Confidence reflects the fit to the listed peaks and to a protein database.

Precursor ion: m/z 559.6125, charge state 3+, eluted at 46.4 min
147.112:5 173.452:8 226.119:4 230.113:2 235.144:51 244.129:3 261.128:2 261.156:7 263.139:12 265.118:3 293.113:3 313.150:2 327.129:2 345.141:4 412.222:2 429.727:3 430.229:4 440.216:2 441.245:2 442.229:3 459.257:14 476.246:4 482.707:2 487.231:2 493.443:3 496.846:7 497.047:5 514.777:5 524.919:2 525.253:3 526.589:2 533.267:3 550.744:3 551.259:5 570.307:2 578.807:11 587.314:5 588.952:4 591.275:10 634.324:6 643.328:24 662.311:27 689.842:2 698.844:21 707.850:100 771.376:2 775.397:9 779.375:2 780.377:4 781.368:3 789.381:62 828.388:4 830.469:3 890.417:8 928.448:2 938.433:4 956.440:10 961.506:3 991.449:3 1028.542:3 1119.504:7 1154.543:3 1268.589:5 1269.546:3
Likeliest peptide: VYEEQGIRDGAPTNK - almost certain
Chemical formula: C71H113N21O26 | Calculated mass: 1675.8166 Da | Precursor error: -0.5 ppm | Cleavages seen: 10 of 14 | Protein match: 6-carboxy-5,6,7,8-tetrahydropterin synthase (WMQ36_19400, A0ABV1D9T7) | Observed mass: 1675.816 Da
Assigned peaks:
  707.85 y13^2
  789.38 y14^2
  235.14 a2
  643.33 y12^2
  698.84 y13-H2O^2
  459.26 y4
  263.14 b2
  578.81 y11^2
  261.16 y2
  634.32 y12-H2O^2
  514.78 y10^2
  147.11 y1
  587.31 y6
  780.38 y14-H2O^2
  226.12 internal GAP
  293.11 internal YE
  1028.54 y10
  244.13 y2-NH3
  442.23 y4-NH3
  265.12 internal YE-CO
  429.73 y8^2
  441.25 y4-H2O
  313.15 internal PTN
  526.59 y14^3
Likely interfering peptide: AGTDIADETAR [z=2] - b3 230.11, b4 345.14, y4 476.25, y5 591.28, y6 662.31, y7 775.40, y8 890.42

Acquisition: The sample: material: cell lysate; treatment: vehicle (DMSO); time: 4 h. Cleavage enzyme: trypsin. The measurements were made on Orbitrap Fusion.